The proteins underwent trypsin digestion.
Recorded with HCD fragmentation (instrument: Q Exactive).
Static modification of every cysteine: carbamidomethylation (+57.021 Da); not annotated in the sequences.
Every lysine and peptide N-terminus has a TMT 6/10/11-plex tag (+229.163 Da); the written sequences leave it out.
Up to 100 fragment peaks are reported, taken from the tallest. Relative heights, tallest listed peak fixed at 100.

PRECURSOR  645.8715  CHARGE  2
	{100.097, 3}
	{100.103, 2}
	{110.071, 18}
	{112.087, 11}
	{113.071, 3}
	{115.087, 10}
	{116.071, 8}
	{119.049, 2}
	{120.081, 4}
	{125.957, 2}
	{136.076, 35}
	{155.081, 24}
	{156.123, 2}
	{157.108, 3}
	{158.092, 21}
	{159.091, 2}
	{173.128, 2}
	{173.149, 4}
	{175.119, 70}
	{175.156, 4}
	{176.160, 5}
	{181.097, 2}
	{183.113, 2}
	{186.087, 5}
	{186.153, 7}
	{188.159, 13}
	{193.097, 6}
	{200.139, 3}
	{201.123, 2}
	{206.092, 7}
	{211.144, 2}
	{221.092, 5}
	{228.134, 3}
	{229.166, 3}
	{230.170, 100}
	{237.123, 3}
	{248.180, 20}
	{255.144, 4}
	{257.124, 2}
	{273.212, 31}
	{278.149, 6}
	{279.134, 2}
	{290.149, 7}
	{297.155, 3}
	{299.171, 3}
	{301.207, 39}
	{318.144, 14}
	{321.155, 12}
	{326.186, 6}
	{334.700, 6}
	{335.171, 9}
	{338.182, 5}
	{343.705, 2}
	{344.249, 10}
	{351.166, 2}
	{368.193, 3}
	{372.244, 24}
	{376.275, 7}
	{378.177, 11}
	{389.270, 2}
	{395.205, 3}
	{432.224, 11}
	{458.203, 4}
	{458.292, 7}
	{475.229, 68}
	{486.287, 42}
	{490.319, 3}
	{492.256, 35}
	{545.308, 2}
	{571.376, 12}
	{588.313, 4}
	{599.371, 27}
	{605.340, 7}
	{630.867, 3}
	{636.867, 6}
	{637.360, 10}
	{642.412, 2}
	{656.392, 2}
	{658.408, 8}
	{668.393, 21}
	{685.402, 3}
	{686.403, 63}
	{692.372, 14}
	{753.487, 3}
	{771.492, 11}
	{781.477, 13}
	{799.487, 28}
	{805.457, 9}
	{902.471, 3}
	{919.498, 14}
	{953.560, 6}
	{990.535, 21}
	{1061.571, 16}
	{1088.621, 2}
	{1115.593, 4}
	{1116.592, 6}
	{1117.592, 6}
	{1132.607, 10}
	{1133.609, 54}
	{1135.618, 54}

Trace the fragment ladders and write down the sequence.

The precursor m/z of 645.8715 at charge 2+ translates to a neutral mass of 1289.728 Da.

We read the y series from the C-terminus, starting from water plus a proton (19.018):
y1 175.119: +156.101 = R
y2 338.182: +163.063 = Y
y3 395.205: +57.023 = G
y4 492.256: +97.051 = P
y5 605.340: +113.084 = L/I
y6 692.372: +87.032 = S
y7 805.457: +113.085 = L/I
y8 919.498: +114.041 = N
y9 990.535: +71.037 = A
Spacing between the final y ion and MH+: 300.20 = A with the terminal +229.16

b series, N-terminal end first, starting from the mass of a proton (1.007):
b1 301.207: +300.200 = A with the terminal +229.16
b2 372.244: +71.037 = A
b3 486.287: +114.043 = N
b4 599.371: +113.084 = L/I
b5 686.403: +87.032 = S
b6 799.487: +113.084 = L/I
b8 953.560: +154.073 = a gap consistent with G + P
The last b ion falls 319.17 short of MH+ minus water, which corresponds to a gap consistent with R + Y

Result: AANLSLPGYR, 1289.729 Da (calculated). These steps cannot tell L from I.

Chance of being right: 99%
Identified fragments:
y1+: 175.119
y2+: 338.182
y3+: 395.205
y4+: 492.256
y5+: 605.340
y6+: 692.372
y7+: 805.457
y8+: 919.498
y9+: 990.535
b1+: 301.207
b2+: 372.244
b3+: 486.287
b4+: 599.371
b5+: 686.403
b6+: 799.487
b8+: 953.560
y1-H2O+: 157.108
y1-NH3+: 158.092
y2-NH3+: 321.155
y3-NH3+: 378.177
y4-NH3+: 475.229
y5-NH3+: 588.313
y8-NH3+: 902.471
b5-H2O+: 668.393
b6-H2O+: 781.477
a1+: 273.212
a2+: 344.249
a3+: 458.292
a4+: 571.376
a5+: 658.408
a6+: 771.492
prec-H2O++: 636.867
prec-NH3++: 637.360
PG internal: 155.081
LS-CO internal: 173.128
LS-H2O internal: 183.113
AN internal: 186.087
GY-CO internal: 193.097
NL-CO internal: 200.139
LS internal: 201.123
LP internal: 211.144
GY internal: 221.092
NL internal: 228.134
ANL internal: 299.171
PGY internal: 318.144
imm(R-NH3): 112.087
imm(Y): 136.076
tag ion: 230.170